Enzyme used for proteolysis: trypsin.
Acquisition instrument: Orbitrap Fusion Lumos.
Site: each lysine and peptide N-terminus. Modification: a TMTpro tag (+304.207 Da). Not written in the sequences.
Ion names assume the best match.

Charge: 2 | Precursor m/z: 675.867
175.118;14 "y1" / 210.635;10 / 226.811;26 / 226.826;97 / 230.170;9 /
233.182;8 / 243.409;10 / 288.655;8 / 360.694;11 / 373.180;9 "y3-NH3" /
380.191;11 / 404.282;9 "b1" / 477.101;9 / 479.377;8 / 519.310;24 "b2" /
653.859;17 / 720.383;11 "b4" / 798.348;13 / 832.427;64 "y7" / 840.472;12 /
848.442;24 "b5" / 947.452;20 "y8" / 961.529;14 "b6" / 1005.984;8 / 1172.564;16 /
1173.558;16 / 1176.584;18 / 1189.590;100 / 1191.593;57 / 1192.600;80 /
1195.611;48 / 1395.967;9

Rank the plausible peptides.
VDNSQITNR
Match probability: 99%
Next best: -

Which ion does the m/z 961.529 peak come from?
At m/z 961.529 the ion is b6, which denotes the first 6 residues (VDNSQI), charge 1+.

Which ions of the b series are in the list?
b1, b2, b4, b5 and b6.

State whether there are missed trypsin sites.
No, none.